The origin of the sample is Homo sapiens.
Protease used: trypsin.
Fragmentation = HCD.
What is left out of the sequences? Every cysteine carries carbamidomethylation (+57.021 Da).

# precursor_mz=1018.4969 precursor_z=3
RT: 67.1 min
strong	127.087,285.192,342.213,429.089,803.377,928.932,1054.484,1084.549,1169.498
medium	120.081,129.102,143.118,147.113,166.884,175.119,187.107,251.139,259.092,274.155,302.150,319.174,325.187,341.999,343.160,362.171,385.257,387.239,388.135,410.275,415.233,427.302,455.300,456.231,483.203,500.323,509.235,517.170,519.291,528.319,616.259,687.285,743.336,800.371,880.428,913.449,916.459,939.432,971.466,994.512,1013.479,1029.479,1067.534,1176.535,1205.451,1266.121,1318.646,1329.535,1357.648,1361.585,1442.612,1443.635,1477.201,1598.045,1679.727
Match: (carb)-LKGIEEEEILPGFILCDPNNLCHSGR
Match confidence: very strong
Modifications: carbamylation on the N-terminus | Chemical formula: C131H209N37O43S2 | Calculated monoisotopic mass: 3052.4746 Da | Error: -1.9 ppm | Share of listed intensity explained: 51% | Backbone bonds with an ion: 14 of 25 | Protein match: Eukaryotic peptide chain release factor GTP-binding subunit ERF3A (GSPT1, P15170) | Protein's organism: Homo sapiens | Observed mass: 3052.469 Da
Interpreted peaks: 120.08 F immonium, 129.10 a1+, 175.12 y1+, 259.09 int EE, 285.19 b2+, 302.15 y3-NH3+, 319.17 y3+, 325.19 b3-NH3+, 342.21 b3+, 388.14 int EEE, 415.23 int LPGF, 427.30 a4+, 455.30 b4+, 456.23 y4+, 528.32 int PGFIL, 616.26 y5+, 928.93 y16++, 939.43 y8-H2O+, 971.47 b8+, 1054.48 y9+, 1067.53 b9-NH3+, 1084.55 b9+, 1169.50 y10+, 1329.54 y11+, 1442.61 y12+